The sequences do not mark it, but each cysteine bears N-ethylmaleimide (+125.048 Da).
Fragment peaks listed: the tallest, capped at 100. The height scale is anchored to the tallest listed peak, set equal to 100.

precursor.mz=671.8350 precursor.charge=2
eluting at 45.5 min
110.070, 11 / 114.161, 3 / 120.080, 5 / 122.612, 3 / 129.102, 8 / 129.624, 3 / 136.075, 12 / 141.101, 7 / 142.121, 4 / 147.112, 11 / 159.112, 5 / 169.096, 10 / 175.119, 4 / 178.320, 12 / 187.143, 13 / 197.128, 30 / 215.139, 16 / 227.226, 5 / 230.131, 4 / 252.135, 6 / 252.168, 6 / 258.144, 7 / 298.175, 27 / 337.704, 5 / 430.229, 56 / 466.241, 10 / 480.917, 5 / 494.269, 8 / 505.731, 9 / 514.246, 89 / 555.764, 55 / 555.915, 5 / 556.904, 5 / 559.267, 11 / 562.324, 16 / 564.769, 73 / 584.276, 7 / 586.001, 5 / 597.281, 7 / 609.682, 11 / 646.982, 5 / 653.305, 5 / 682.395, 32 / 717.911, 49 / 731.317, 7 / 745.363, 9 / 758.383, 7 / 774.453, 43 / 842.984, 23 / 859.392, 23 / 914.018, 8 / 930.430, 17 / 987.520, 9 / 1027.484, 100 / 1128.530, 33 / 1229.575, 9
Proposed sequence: ITTPANWQ[Deamidated]PGEK
Confidence: 95%
Modified residues: deamidation on Q8 | Molecular formula: C60H91N15O20 | Monoisotopic mass: 1341.6565 Da | Error: -0.8 ppm | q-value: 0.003 | Precursor neutral mass: 1341.655 Da | Order not shown by the fragments: N6-W7, P9-E11
Fragment matches: 129.102 -> y1-H2O; 141.101 -> int PA-CO; 147.112 -> y1; 169.096 -> int PA; 187.143 -> a2; 197.128 -> b2-H2O; 215.139 -> b2; 258.144 -> y2-H2O; 298.175 -> b3-H2O; 430.229 -> y4; 505.731 -> y9-NH3 2+; 514.246 -> y9 2+; 555.764 -> y10-H2O 2+; 559.267 -> y5; 564.769 -> y10 2+; 859.392 -> y7; 930.430 -> y8; 1027.484 -> y9; 1128.530 -> y10; 1229.575 -> y11

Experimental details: Organisms in this study: Yarrowia lipolytica and Rhodotorula toruloides. The sample: strain: IFO0880; material: cells; method: label-free data-dependent acquisition, Orbitrap Fusion Lumos. The sample was digested using trypsin. Which fragmentation method? HCD.